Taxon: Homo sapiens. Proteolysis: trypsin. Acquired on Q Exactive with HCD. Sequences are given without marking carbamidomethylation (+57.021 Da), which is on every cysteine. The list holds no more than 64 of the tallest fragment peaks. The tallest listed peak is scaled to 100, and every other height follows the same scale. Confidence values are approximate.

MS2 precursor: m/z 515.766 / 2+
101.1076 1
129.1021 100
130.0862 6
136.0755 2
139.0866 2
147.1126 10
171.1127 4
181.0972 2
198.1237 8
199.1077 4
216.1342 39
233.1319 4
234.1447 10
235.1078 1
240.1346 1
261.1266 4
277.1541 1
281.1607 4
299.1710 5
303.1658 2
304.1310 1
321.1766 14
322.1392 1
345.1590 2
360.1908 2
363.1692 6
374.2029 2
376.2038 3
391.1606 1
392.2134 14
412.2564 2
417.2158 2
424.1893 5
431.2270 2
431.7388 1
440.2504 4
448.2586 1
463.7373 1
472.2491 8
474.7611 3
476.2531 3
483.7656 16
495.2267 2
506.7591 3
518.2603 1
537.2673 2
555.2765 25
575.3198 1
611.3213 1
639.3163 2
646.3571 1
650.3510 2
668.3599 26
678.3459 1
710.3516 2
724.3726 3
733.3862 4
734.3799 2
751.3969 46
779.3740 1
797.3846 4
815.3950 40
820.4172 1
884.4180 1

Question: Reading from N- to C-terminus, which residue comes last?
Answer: K (lysine).

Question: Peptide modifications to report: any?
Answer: Yes, the following: oxidation on M3.

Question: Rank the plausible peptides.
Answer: SKM(ox)IYASSK
Match confidence: firm

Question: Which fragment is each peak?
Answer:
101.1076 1 imm K
129.1021 100 y1-H2O
130.0862 6 y1-NH3
136.0755 2 imm Y
139.0866 2 n/a
147.1126 10 y1
171.1127 4 n/a
181.0972 2 n/a
198.1237 8 b2-H2O
199.1077 4 b2-NH3
216.1342 39 b2
233.1319 4 internal M(ox)I-CO
234.1447 10 y2
235.1078 1 internal YA
240.1346 1 n/a
261.1266 4 internal M(ox)I
277.1541 1 internal IY
281.1607 4 n/a
299.1710 5 b3-CH4SO
303.1658 2 y3-H2O
304.1310 1 internal YAS-H2O
321.1766 14 y3
322.1392 1 internal YAS
345.1590 2 b3-H2O
360.1908 2 n/a
363.1692 6 b3
374.2029 2 y4-H2O
376.2038 3 n/a
391.1606 1 n/a
392.2134 14 y4
412.2564 2 b4-CH4SO
417.2158 2 n/a
424.1893 5 internal M(ox)IY
431.2270 2 n/a
431.7388 1 n/a
440.2504 4 y8-CH4SO²⁺
448.2586 1 a4
463.7373 1 y8-NH3²⁺
472.2491 8 y8²⁺
474.7611 3 n/a
476.2531 3 b4
483.7656 16 p-CH4SO²⁺
495.2267 2 internal M(ox)IYA
506.7591 3 p-H2O²⁺
518.2603 1 n/a
537.2673 2 y5-H2O
555.2765 25 y5
575.3198 1 b5-CH4SO
611.3213 1 a5
639.3163 2 b5
646.3571 1 b6-CH4SO
650.3510 2 y6-H2O
668.3599 26 y6
678.3459 1 n/a
710.3516 2 b6
724.3726 3 n/a
733.3862 4 b7-CH4SO
734.3799 2 n/a
751.3969 46 y7-CH4SO
779.3740 1 b7-H2O
797.3846 4 b7
815.3950 40 y7
820.4172 1 b8-CH4SO
884.4180 1 b8

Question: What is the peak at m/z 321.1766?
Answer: m/z 321.1766 represents y3, namely the last 3 residues (SSK), charge 1+.

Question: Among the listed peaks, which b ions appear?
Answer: b2, b3, b4, b5, b6, b7 and b8.

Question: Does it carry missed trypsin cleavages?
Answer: 1; cleavage was missed after K2.

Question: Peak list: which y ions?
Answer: y1, y2, y3, y4, y5, y6, y7 and y8.